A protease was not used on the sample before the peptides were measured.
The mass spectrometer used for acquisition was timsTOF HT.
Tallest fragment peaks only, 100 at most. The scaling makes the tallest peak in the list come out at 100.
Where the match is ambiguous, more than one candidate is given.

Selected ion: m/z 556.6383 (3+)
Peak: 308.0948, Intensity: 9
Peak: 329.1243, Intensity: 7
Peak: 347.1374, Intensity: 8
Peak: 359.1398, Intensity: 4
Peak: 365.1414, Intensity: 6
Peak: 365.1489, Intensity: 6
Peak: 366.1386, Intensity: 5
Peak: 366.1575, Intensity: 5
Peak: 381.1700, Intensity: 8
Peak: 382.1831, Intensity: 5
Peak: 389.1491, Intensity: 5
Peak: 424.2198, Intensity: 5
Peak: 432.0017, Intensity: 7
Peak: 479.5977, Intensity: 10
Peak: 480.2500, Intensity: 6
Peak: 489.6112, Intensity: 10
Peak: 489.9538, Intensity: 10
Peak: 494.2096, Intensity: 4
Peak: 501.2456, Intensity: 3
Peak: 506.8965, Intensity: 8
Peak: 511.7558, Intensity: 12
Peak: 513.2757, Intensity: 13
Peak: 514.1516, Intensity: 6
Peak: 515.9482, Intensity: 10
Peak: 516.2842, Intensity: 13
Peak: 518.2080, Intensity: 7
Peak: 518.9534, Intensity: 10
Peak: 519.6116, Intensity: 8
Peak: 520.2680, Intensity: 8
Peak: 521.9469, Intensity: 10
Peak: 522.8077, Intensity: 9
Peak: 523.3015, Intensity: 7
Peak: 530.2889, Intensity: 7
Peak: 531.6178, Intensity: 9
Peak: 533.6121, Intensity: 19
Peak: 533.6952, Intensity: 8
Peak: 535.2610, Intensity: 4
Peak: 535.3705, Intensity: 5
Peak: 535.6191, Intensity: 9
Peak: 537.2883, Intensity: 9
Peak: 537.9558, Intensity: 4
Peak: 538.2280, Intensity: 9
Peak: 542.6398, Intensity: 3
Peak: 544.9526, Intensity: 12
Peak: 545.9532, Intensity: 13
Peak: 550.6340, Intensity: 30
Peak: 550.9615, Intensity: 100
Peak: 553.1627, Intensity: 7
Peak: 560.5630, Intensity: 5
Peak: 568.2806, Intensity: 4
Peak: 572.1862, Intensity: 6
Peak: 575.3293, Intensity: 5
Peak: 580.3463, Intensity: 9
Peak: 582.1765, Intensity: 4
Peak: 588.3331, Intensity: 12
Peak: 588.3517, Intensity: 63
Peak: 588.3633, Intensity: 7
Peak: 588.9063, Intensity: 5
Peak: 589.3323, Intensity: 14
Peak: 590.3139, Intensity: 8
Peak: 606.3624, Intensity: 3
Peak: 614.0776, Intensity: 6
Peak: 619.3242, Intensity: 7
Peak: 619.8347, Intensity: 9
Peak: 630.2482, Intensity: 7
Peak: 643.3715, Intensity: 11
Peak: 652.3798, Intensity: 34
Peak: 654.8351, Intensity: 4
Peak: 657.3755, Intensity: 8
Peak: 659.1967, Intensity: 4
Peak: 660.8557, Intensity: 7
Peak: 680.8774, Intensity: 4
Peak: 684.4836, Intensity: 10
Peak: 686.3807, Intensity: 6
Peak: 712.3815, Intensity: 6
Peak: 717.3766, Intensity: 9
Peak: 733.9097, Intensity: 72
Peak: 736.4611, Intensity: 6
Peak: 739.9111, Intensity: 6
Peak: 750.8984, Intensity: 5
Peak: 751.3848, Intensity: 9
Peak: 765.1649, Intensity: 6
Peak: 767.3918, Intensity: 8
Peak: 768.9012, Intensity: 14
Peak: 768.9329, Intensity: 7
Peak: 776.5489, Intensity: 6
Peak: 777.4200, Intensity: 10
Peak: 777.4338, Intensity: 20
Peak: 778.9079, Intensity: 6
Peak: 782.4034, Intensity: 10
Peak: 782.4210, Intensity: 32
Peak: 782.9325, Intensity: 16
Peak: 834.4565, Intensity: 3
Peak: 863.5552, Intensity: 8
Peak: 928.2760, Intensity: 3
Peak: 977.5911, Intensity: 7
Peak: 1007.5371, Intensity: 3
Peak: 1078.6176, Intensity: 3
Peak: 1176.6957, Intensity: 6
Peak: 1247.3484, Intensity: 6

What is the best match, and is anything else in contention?
NSYQPTNKGRYKVL - secure, 99%

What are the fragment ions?
863.5552 -> y7, 977.5911 -> y8, 1078.6176 -> y9, 588.3517 -> y10²⁺, 652.3798 -> y11²⁺, 733.9097 -> y12²⁺, 489.6112 -> y12³⁺, 777.4200 -> y13²⁺, 365.1489 -> b3, 768.9012 -> b13²⁺, 643.3715 -> y11-H2O²⁺, 347.1374 -> b3-H2O, 550.6340 -> parent-H2O³⁺, 550.9615 -> parent-NH3³⁺